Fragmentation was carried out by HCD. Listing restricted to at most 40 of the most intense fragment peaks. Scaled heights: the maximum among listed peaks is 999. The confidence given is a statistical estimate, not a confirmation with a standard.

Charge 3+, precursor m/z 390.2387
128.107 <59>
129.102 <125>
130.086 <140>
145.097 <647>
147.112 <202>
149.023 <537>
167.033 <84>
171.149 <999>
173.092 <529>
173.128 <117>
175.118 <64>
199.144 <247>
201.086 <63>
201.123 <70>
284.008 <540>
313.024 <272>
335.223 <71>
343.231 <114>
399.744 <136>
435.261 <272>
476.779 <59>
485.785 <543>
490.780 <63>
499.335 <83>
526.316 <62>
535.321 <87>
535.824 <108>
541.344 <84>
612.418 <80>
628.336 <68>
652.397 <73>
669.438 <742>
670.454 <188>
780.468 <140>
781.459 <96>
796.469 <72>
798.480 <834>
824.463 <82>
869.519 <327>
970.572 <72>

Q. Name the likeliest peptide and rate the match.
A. VVTAEGLRPVK
How sure: 99%

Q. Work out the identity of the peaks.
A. 147.112 [y1] | 343.231 [y3] | 499.335 [y4] | 612.418 [y5] | 669.438 [y6] | 335.223 [y6++] | 798.480 [y7] | 399.744 [y7++] | 869.519 [y8] | 435.261 [y8++] | 970.572 [y9] | 485.785 [y9++] | 535.321 [y10++] | 199.144 [b2] | 129.102 [y1-H2O] | 130.086 [y1-NH3] | 780.468 [y7-H2O] | 781.459 [y7-NH3] | 476.779 [y9-H2O++] | 526.316 [y10-H2O++] | 171.149 [a2] | 145.097 [TA-CO internal] | 173.092 [TA internal] | 173.128 [VT-CO internal] | 201.086 [AE internal] | 201.123 [VT internal] | 535.824 [y10++ isotope]

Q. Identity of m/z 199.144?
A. The identity of the m/z 199.144 peak is b2: the first 2 residues (VV), charge 1+.